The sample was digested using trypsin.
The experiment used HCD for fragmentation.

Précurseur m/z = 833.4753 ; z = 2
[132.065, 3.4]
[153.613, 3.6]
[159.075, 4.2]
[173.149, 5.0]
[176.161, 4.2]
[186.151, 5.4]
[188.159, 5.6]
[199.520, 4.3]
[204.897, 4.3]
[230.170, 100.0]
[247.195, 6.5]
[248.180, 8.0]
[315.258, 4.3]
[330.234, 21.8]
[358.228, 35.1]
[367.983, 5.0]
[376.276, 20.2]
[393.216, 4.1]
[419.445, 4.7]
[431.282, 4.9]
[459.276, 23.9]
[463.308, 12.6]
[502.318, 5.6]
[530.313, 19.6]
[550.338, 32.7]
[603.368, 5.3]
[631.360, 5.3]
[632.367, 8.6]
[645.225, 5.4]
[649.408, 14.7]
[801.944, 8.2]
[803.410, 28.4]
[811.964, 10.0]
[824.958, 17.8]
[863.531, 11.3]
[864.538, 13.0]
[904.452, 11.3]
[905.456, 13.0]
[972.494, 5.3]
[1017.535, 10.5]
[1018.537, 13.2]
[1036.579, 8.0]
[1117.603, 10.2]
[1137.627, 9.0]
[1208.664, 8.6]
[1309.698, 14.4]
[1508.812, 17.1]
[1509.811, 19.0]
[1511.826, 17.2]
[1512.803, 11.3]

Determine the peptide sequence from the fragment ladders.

With m/z 833.4753 and charge 2+, the precursor has a neutral mass of 1664.936 Da.

y series from the C-terminal end, starting value H2O + H+ (19.018):
y1 376.276: +357.258 = K(+229.16)
y2 463.308: +87.032 = S
y3 550.338: +87.030 = S
y4 649.408: +99.070 = V
y6 863.531: +214.123 = a gap that may be L/I + T (this step gives no order)
From the final y ion to the whole peptide (MH+): 802.41 = unidentified residues

The b series is read from the N-terminus and starts from a proton (1.007):
b1 358.228: +357.221 = Q with the terminal +229.16
b2 459.276: +101.048 = T
b3 530.313: +71.037 = A
b4 631.360: +101.047 = T
b6 803.410: +172.050 = a gap that may be D + G (this step gives no order)
b7 904.452: +101.042 = T
b8 1017.535: +113.083 = L/I

Partial sequence: [TMT6plex]-QTAT<172.050>TLVSSK[TMT6plex]. Any L could be I.

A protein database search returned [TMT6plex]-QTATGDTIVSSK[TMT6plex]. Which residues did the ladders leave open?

- GD: calculated 172.048, observed 172.050
The peptide's calculated mass is 1664.935 Da.

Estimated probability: 99%
Explained peaks:
230.170 cleaved tag
358.228 b1
550.338 y3
803.410 b6
459.276 b2
330.234 a1
376.276 y1
530.313 b3
824.958 prec-NH3++
649.408 y4
1018.537 b8 isotope
905.456 b7 isotope
463.308 y2
904.452 b7
863.531 y6
1017.535 b8
502.318 a3
631.360 b4
603.368 a4
431.282 a2
159.075 int TG